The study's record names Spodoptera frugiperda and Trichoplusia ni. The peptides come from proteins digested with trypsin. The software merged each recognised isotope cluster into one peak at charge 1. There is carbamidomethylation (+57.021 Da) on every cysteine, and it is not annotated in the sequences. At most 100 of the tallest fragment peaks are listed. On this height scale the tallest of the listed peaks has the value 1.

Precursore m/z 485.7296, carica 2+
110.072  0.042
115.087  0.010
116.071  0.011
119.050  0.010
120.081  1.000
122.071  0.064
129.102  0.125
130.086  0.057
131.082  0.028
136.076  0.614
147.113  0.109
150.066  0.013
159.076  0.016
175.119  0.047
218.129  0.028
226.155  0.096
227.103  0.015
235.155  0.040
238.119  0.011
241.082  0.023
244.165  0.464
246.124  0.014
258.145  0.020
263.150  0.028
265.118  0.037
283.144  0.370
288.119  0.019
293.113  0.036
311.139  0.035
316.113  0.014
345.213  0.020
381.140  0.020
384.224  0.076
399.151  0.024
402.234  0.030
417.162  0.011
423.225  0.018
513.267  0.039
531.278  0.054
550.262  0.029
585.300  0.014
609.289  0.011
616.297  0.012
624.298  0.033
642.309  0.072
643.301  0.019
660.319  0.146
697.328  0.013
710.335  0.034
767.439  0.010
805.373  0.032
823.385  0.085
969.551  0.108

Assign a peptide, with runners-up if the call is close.
#1 FYEEGTPK - very strong

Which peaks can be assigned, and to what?
147.113 y_1
244.165 y_2
345.213 y_3
402.234 y_4
531.278 y_5
660.319 y_6
823.385 y_7
311.139 b_2
129.102 y_1-H2O
130.086 y_1-NH3
226.155 y_2-H2O
384.224 y_4-H2O
513.267 y_5-H2O
642.309 y_6-H2O
805.373 y_7-H2O
283.144 a_2
131.082 internal GT-CO
159.076 internal GT
265.118 internal YE-CO
288.119 internal EGT
293.113 internal YE
316.113 internal EEG
417.162 internal EEGT
120.081 Imm-F
136.076 Imm-Y

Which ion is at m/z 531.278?
Assignment for m/z 531.278: y_5, i.e. the last 5 residues (EGTPK), charge 1+.

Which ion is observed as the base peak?
Ion Imm-F is the peak at m/z 120.081: the immonium ion of phenylalanine.